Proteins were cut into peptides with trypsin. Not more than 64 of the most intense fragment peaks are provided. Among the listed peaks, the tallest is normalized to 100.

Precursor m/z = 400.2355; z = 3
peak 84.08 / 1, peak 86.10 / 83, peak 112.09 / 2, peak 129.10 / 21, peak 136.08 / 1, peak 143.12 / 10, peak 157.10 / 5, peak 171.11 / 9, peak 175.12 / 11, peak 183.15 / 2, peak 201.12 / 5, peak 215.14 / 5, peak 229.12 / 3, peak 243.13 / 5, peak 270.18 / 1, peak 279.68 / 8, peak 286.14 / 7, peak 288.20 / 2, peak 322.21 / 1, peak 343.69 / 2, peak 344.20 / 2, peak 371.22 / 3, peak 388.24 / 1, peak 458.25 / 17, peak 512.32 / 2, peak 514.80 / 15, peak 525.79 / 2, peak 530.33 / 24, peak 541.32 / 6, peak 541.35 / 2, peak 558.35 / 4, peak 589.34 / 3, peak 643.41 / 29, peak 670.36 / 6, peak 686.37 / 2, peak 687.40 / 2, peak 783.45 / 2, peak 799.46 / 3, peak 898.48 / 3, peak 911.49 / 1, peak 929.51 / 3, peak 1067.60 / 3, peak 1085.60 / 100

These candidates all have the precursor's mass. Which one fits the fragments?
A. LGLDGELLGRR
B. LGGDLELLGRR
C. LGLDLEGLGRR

C - LGLDLEGLGRR.

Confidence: very high
Ion assignments:
y(1): 175.12
y(3): 388.24
y(5): 558.35
y(5)++: 279.68
y(6): 687.40
y(6)++: 344.20
y(8)++: 458.25
y(9)++: 514.80
y(10): 1085.60
b(2): 171.11
y(5)-NH3: 541.32
y(6)-NH3: 670.36
y(7)-NH3: 783.45
y(8)-NH3: 898.48
y(10)-H2O: 1067.60
a(2): 143.12
internal LD-CO: 201.12
internal LE-CO: 215.14
internal LD: 229.12
internal LE: 243.13
internal GLD: 286.14
L/I immonium: 86.10
R-NH3 immonium: 112.09